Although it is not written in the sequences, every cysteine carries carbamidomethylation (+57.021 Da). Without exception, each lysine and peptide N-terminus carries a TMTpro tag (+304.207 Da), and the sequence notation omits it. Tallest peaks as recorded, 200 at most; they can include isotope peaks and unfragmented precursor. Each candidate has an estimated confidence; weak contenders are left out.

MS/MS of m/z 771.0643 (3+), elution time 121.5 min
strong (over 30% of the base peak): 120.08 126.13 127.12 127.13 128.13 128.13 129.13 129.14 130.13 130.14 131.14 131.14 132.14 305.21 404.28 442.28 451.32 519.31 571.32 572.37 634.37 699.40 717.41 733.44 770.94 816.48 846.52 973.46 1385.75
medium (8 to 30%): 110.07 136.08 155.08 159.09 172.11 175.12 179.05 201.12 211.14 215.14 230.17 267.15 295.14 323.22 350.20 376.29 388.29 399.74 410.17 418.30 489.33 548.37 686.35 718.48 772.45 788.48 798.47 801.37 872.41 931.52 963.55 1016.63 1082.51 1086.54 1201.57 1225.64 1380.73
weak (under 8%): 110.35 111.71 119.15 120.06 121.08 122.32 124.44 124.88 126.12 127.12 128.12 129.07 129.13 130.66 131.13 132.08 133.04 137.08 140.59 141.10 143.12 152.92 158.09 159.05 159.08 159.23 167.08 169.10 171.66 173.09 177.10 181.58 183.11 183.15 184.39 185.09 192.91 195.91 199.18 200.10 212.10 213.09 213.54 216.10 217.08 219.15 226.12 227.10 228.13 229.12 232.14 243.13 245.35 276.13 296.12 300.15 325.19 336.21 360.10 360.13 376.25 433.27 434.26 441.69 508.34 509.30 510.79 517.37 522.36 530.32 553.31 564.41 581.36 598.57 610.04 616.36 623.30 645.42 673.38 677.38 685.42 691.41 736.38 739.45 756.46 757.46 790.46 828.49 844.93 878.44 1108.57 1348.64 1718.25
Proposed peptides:
1. VN(+0.98)PTVFFDITADDEPLGR: 99%
Mods: deamidation on N2 | Molecular formula: C98[13C]7H160N22[15N]2O34 | Calculated mass: 2310.1704 Da | Explained intensity: 63% | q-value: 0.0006 | Source protein: Peptidyl-prolyl cis-trans isomerase A (Ppia, P17742) | Protein's organism: Mus musculus
Explained peaks: 175.12 y1+, 232.14 y2+, 442.28 y4+, 571.32 y5+, 686.35 y6+, 801.37 y7+, 872.41 y8+, 973.46 y9+, 1086.54 y10+, 1201.57 y11+, 1348.64 y12+, 404.28 b1+, 519.31 b2+, 616.36 b3+, 717.41 b4+, 816.48 b5+, 963.55 b6+, 1225.64 b8+, 158.09 y1-NH3+, 553.31 y5-H2O+, 699.40 b4-H2O+, 798.47 b5-H2O+, 376.29 a1+, 788.48 a5+, 155.08 TA-H2O internal, 173.09 TA internal, 183.11 TV-H2O internal, 183.15 PL-CO internal, 185.09 N(+0.98)P-CO internal, 201.12 TV internal, 211.14 PL internal, 213.09 N(+0.98)P internal, 215.14 IT internal, 227.10 EP internal, 229.12 DI internal, 267.15 FF-CO internal, 295.14 FF internal, 360.10 DDE internal, 410.17 FFD internal, 120.08 imm(F), 305.21 whole tag, 126.12 reporter ion, 126.13 reporter ion, 127.12 reporter ion, 127.12 reporter ion, 127.13 reporter ion, 128.12 reporter ion, 128.13 reporter ion, 128.13 reporter ion, 129.13 reporter ion, 129.13 reporter ion, 129.14 reporter ion, 130.13 reporter ion, 130.14 reporter ion, 131.13 reporter ion, 131.14 reporter ion, 131.14 reporter ion, 132.14 reporter ion, 121.08 imm(F) isotope

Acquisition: The analysed material came from Mus musculus. Sample details: material: chondrocytes; extract: total protein (unenriched); fraction: 02. Enzyme: trypsin. MS used: Orbitrap Fusion Lumos.